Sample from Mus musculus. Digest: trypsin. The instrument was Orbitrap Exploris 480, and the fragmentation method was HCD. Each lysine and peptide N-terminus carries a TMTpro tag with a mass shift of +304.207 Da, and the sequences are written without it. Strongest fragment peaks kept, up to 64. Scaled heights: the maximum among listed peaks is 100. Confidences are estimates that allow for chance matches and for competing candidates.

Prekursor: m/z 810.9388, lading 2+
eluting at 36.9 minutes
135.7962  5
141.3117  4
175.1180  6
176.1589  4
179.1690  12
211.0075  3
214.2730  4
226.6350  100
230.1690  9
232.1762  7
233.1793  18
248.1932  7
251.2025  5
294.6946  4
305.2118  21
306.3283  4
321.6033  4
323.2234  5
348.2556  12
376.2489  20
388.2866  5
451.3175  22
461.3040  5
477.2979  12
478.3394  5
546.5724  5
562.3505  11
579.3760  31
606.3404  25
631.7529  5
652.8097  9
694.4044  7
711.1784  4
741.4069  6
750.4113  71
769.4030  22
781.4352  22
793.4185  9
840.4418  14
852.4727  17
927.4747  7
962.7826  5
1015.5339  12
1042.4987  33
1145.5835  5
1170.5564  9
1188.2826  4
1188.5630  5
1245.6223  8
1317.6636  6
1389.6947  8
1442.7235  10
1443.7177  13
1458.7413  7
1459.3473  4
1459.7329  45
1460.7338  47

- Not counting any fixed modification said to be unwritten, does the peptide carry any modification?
  No modifications to list.

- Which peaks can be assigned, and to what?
    1042.4987 b7
  579.3760 y2
  606.3404 b3
  781.4352 y4
  451.3175 y1
  769.4030 b4
  305.2118 whole tag
  376.2489 b1
  852.4727 y5
  840.4418 b5
  1015.5339 y6
  348.2556 a1
  477.2979 b2
  562.3505 y2-NH3
  1170.5564 b8
  1245.6223 y8
  694.4044 y3
  927.4747 b6
  741.4069 a4

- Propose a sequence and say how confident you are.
  ATEYASDQK
Estimated probability: 99%

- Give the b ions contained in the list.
  b1, b2, b3, b4, b5, b6, b7 and b8.

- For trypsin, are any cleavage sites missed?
  Missed sites: 0.

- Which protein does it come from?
  Nebulin (Neb, A0A571BF58), residues 2190 to 2198.

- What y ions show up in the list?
  y1, y2, y3, y4, y5, y6 and y8.